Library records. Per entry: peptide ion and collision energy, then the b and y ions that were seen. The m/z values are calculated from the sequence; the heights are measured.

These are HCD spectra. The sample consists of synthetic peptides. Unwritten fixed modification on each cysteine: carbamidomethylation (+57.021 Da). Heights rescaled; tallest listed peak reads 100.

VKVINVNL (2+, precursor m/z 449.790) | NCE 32
132.102; 84 = y1
228.171; 83 = b2
246.145; 91 = y2
277.687; 9 = b5^2+
327.239; 55 = b3
345.213; 9 = y3
440.323; 47 = b4
554.366; 100 = b5
653.434; 78 = b6
767.477; 33 = b7
799.504; 9 = y7

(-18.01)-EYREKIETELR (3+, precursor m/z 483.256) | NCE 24
175.119; 14 = y1
259.650; 3 = y4^2+
275.103; 2 = b2
288.203; 65 = y2
324.172; 3 = y5^2+
344.674; 11 = b5^2+
380.714; 30 = y6^2+
401.216; 73 = b6^2+
417.246; 18 = y3
431.204; 4 = b3
444.761; 5 = y7^2+
465.738; 54 = b7^2+
509.282; 2 = y8^2+
516.261; 8 = b8^2+
518.293; 100 = y4
560.246; 12 = b4
580.783; 42 = b9^2+
637.325; 5 = b10^2+
647.336; 83 = y5
688.341; 55 = b5
760.420; 12 = y6
801.425; 6 = b6

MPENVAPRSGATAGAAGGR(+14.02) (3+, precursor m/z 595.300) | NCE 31
189.135; 2 = y1
229.101; 7 = b2
303.178; 4 = y3
358.143; 12 = b3
374.215; 5 = y4
445.252; 4 = y5
472.186; 5 = b4
502.273; 14 = y6
523.279; 2 = y12^2+
571.254; 7 = b5
571.805; 50 = y13^2+
573.310; 7 = y7
607.323; 98 = y14^2+
642.292; 3 = b6
656.858; 41 = y15^2+
674.358; 3 = y8
713.879; 100 = y16^2+
778.400; 97 = y17^2+
826.927; 98 = y18^2+
889.449; 2 = y11